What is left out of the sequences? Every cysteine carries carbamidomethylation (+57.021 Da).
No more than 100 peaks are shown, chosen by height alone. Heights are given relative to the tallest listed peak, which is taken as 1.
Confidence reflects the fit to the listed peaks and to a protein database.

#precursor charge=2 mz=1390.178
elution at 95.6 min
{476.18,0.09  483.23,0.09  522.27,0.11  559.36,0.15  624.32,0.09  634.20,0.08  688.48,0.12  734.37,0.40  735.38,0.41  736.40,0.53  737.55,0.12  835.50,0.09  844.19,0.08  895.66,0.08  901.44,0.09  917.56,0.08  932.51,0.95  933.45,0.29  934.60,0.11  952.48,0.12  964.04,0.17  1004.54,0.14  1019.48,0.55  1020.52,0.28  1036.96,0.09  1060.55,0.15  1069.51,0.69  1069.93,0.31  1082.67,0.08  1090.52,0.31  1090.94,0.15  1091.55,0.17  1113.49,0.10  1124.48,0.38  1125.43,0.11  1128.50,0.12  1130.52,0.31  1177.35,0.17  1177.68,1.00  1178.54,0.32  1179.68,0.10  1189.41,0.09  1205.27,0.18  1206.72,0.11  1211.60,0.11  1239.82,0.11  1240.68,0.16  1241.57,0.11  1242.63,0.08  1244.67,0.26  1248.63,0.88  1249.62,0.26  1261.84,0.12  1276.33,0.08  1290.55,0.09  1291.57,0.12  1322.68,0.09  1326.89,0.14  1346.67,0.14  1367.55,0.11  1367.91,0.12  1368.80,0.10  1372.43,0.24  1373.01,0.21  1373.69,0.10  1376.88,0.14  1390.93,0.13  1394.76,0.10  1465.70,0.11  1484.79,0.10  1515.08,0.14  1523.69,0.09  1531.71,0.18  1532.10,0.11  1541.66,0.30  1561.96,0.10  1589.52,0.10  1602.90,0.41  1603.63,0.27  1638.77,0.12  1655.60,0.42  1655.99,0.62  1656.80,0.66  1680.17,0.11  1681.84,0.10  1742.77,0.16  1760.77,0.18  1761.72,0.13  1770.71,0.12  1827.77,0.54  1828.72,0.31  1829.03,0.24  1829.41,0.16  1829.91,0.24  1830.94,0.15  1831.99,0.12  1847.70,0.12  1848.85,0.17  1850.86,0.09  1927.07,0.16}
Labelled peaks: 559.36 y5, 688.48 y6, 932.51 y8, 1019.48 y9, 1090.52 y10, 1177.68 y11, 1248.63 y12, 1484.79 y14, 1541.66 y15, 1655.99 y16, 1770.71 y17, 1827.77 y18, 1069.51 y21++, 1205.27 y24++, 1261.84 y25++, 1346.67 y27++, 952.48 b10, 1124.48 b12, 1394.76 b15, 1531.71 b16, 1602.90 b17, 1760.77 b19, 1847.70 b20, 1367.55 y13-H2O, 1523.69 y15-H2O, 1638.77 y16-NH3, 624.32 b7-H2O, 1742.77 b19-H2O, 835.50 y7 or b9-H2O, 1927.07 y19 or b21-H2O, 933.45 y8 M+1, 1020.52 y9 M+1, 1125.43 b12 M+1, 1178.54 y11 M+1, 1249.62 y12 M+1, 1656.80 y16 M+1, 1761.72 b19 M+1, 1828.72 y18 M+1, 1848.85 b20 M+1
Candidate sequences: {"SLGLAAEPNVGDNGVHASASPFEALAER": "very high"}
Mods: none
Formula: C119H187N35O42
Explained intensity: 55%
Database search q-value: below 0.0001
Taxon: Prymnesium parvum
Observed mass: 2778.341 Da
Order not shown by the fragments: L2-G3, A5-E7, P8-V10, P21-F22, A24-R28

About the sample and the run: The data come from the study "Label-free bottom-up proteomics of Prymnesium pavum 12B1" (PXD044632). This sample is of Prymnesium parvum origin. Recorded for this sample: strain: 12B1; material: lyophilized cell pellet; extract: tryptic peptides (urea/SDS lysate). Protease for the digest: trypsin. The measurements used Orbitrap Fusion as the mass spectrometer and CID for fragmentation. Fragment tolerance: 0.5 m/z.